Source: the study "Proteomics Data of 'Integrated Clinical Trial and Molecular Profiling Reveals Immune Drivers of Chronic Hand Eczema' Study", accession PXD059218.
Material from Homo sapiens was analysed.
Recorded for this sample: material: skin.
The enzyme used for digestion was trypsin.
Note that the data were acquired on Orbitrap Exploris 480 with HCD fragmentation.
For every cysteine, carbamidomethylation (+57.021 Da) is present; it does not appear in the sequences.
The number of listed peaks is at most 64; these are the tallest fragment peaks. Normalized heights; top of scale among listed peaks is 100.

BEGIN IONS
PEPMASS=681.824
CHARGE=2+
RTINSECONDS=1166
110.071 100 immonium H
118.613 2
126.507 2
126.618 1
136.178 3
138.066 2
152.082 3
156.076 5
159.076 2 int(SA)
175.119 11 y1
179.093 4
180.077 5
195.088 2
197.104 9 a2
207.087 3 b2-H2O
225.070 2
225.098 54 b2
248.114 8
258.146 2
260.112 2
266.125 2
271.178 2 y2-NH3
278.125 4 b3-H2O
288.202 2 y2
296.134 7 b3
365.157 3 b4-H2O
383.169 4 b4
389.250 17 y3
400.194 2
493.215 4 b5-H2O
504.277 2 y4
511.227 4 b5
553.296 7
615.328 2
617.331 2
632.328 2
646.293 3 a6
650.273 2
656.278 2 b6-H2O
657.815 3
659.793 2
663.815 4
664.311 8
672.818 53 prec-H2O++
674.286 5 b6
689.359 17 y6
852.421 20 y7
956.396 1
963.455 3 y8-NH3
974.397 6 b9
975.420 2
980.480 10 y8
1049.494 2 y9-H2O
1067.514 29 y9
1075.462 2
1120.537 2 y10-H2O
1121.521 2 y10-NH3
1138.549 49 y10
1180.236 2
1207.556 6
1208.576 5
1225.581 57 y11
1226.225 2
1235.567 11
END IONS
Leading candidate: HSASQYGQDTIR, confident, 99%
Modifications: none
Matched intensity: 82%
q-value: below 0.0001
Protein match: Filaggrin (FLG, P20930)
Location: 3100-3111
Species: Homo sapiens
Measured neutral mass: 1361.633 Da